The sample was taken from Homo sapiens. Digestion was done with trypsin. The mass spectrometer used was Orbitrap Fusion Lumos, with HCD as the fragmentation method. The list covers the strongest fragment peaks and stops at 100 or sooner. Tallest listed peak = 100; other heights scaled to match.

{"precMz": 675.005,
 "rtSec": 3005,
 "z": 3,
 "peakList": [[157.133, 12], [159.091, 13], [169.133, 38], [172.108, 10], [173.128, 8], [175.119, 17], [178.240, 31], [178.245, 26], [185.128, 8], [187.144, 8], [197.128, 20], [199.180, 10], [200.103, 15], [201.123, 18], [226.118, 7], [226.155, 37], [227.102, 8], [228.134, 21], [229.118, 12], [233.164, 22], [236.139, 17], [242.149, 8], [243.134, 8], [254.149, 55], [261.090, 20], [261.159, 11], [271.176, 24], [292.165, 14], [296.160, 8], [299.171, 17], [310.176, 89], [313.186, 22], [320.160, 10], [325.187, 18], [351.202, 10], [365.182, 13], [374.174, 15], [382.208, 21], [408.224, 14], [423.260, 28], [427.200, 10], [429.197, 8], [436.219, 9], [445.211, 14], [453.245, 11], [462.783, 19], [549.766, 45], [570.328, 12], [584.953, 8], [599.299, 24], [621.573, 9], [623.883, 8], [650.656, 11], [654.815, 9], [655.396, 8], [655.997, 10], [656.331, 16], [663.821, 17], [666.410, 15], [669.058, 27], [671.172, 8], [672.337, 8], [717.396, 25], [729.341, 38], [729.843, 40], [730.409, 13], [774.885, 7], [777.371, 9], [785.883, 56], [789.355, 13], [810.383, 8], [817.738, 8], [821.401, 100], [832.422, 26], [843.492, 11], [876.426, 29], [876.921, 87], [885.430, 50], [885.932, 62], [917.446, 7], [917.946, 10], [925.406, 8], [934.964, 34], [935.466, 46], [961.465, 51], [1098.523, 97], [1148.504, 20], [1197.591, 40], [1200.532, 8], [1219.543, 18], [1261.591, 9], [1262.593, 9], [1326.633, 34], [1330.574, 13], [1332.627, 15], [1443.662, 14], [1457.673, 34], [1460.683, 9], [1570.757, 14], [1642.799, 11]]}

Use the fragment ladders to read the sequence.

The precursor at m/z 675.005, charge 3+, has a neutral mass of 2021.993 Da.

y series | from C-terminus | start H2O + H+ (19.018):
y2 310.176: +291.158 = a gap (could be K + Y, in either order)
y3 423.260: +113.084 = L/I
y4 570.328: +147.068 = F
y5 717.396: +147.068 = F
y6 832.422: +115.026 = D
y7 961.465: +129.043 = E
y8 1098.523: +137.058 = H
y9 1197.591: +99.068 = V
y10 1326.633: +129.042 = E
y11 1457.673: +131.040 = M
y12 1570.757: +113.084 = L/I
From: last y ion; to: whole peptide (MH+); difference: 452.24 = an open gap

b ladder, read from the N-terminal end, beginning with a proton (1.007):
b 254.149: +253.142 = a gap (could be P + R, in either order)
b 382.208: +128.059 = Q
b 453.245: +71.037 = A

What the steps support is <253.142>QALMEVHEDFFL<291.158>; they leave the rest open. Mass does not tell L from I, so L stands for either.

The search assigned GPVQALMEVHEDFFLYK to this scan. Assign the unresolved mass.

GPV weighs 253.143, for the gap of 253.142.
YK weighs 291.158, for the gap of 291.158.
Whole peptide: calculated 2021.992 Da, measured 2021.993.

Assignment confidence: secure
Assigned peaks: 157.133 -> int. AL-CO; 169.133 -> int. PV-CO; 172.108 -> int. QA-CO; 185.128 -> int. AL; 197.128 -> int. PV; 200.103 -> int. QA; 201.123 -> int. EV-CO; 226.155 -> a3; 228.134 -> int. VQ; 229.118 -> int. EV; 233.164 -> int. FL-CO; 236.139 -> b3-H2O; 254.149 -> b3; 261.090 -> int. ME; 261.159 -> int. FL; 292.165 -> y2-H2O; 299.171 -> int. VQA; 310.176 -> y2; 313.186 -> int. QAL; 325.187 -> int. PVQ; 365.182 -> b4-NH3; 374.174 -> int. LME; 382.208 -> b4; 408.224 -> int. FFL; 423.260 -> y3; 436.219 -> b5-NH3; 445.211 -> int. ALME; 453.245 -> b5; 549.766 -> y8^2; 570.328 -> y4; 599.299 -> y9^2; 654.815 -> y10-H2O^2; 655.997 -> y16^3; 656.331 -> y16^3 13C; 663.821 -> y10^2; 717.396 -> y5; 729.341 -> y11^2; 729.843 -> y11^2 13C; 777.371 -> y12-NH3^2; 785.883 -> y12^2; 821.401 -> y13^2; 832.422 -> y6; 876.426 -> y14-H2O^2; 876.921 -> y14-NH3^2; 885.430 -> y14^2; 885.932 -> y14^2 13C; 934.964 -> y15^2; 935.466 -> y15^2 13C; 961.465 -> y7; 1098.523 -> y8; 1197.591 -> y9; 1326.633 -> y10; 1457.673 -> y11; 1570.757 -> y12